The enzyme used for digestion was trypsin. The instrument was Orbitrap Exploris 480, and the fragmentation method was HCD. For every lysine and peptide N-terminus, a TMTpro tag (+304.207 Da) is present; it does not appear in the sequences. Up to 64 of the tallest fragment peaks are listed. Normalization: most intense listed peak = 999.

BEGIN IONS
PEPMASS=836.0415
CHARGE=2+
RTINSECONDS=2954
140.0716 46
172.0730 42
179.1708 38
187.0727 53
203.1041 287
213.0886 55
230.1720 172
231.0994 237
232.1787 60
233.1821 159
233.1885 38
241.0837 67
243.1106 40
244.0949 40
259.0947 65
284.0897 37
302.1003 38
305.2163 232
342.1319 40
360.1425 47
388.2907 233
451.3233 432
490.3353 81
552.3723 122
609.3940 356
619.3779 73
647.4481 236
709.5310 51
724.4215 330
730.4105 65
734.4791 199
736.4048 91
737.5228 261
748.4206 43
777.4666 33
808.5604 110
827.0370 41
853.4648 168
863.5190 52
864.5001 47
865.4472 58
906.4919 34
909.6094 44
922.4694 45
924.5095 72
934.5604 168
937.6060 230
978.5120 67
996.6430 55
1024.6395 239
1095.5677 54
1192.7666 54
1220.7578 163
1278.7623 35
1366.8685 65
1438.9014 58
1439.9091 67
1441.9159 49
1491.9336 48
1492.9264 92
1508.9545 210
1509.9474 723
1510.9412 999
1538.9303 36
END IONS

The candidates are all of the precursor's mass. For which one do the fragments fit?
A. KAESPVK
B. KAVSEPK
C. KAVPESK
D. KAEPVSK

(A)
b and y ion matches: 10 for A, 6 for B, 6 for C and 8 for D.

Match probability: 95%
Fragment assignments: 305.22 = whole tag, 451.32 = y1+, 647.45 = y3+, 709.53 = a1+, 734.48 = y4+, 737.52 = b1+, 808.56 = b2+, 827.04 = prec-H2O++, 863.52 = y5+, 909.61 = a3+, 934.56 = y6+, 937.61 = b3+, 996.64 = a4+, 1024.64 = b4+, 1192.77 = a6+, 1220.76 = b6+